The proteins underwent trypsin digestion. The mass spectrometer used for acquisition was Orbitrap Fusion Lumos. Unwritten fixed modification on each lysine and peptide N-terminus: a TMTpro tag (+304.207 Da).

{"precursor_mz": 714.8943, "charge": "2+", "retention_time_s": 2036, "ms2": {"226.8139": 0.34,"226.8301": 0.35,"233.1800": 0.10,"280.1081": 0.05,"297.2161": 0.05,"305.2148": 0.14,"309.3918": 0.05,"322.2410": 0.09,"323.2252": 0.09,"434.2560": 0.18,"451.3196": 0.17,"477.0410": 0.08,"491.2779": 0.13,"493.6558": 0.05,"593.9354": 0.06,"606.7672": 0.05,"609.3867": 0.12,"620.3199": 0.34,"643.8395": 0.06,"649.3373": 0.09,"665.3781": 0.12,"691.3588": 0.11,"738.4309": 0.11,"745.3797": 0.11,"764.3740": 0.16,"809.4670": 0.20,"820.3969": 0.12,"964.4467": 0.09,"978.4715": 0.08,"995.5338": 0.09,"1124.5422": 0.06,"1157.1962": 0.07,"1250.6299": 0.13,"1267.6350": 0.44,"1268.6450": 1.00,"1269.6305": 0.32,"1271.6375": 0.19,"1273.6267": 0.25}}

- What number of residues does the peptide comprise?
  Residue count: 8.

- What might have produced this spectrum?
  * EADAEGTK (confident, 99%)

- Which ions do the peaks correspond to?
  451.3196: y1
609.3867: y3
738.4309: y4
809.4670: y5
995.5338: y7
434.2560: b1
620.3199: b3
691.3588: b4
820.3969: b5
978.4715: b7
305.2148: tag ion

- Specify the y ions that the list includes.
  y1, y3, y4, y5 and y7.

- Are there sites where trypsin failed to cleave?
  It has none.

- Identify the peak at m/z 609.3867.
  m/z 609.3867, ion y3, the last 3 residues (GTK), charge 1+.